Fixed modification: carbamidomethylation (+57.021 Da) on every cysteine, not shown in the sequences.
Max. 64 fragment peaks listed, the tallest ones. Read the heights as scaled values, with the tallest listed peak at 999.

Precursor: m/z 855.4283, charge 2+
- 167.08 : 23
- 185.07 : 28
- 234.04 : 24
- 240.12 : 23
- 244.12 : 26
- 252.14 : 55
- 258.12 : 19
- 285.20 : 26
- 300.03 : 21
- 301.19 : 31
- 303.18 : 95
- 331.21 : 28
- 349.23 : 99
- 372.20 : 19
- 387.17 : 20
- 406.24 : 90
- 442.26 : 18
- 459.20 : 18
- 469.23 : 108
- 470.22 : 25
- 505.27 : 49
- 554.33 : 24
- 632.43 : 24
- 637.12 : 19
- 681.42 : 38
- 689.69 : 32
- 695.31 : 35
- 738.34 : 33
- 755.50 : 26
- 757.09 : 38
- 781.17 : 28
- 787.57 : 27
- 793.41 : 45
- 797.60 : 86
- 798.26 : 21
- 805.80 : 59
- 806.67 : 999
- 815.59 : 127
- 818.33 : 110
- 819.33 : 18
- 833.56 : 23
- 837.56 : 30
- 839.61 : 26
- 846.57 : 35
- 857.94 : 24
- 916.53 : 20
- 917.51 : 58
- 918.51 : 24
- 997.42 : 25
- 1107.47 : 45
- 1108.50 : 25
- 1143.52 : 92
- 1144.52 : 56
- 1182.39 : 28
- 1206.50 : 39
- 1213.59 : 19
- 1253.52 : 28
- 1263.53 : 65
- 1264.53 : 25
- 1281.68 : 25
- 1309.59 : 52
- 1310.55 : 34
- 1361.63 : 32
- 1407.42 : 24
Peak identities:
  806.67 precursor-H3PO4++
  469.23 b(4)-H3PO4
  349.23 y(3)
  303.18 b(2)
  1143.52 y(11)
  406.24 y(4)
  1263.53 b(12)-H3PO4
  917.51 y(9)
  1144.52 y(11) M+1
  252.14 y(2)
  1309.59 y(13)-H3PO4
  505.27 y(5)
  1107.47 b(10)-H3PO4
  793.41 b(6)
  1206.50 b(11)-H3PO4
  846.57 precursor-H2O++
  695.31 b(6)-H3PO4
  1361.63 b(12)
  331.21 y(3)-H2O
  285.20 b(2)-H2O
  1108.50 b(10)-H3PO4 M+1
  1264.53 b(12)-H3PO4 M+1
  470.22 b(4)-H3PO4 M+1
  554.33 b(10)-H3PO4++
  918.51 y(9) M+1
  632.43 b(12)-H3PO4++
  372.20 a(3)
Candidate: R[Label:13C(6)15N(4)]K[Label:13C(6)15N(2)]PS[Phospho]PEPEGEVGPPK[Label:13C(6)15N(2)] 0.99
PTMs: a heavy SILAC label on R1, a heavy SILAC label on K2, phosphorylation on S4 and a heavy SILAC label on K15 | Monoisotopic mass: 1708.8396 Da | Protein match: Interferon regulatory factor 2-binding protein 2 (IRF2BP2, Q7Z5L9) | Protein positions: 357-371 | Taxon: Homo sapiens | Measured neutral mass: 1708.842 Da | Order not shown by the fragments: R1-K2, P3-S4, P5-E6, P7-E10, P14-K15

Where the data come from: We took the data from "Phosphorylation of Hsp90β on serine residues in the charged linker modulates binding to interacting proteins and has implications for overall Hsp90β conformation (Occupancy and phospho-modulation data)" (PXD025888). The sample under study is from Homo sapiens. Spectrometer: Orbitrap Fusion. The fragment scans are low resolution (about ±0.5 m/z).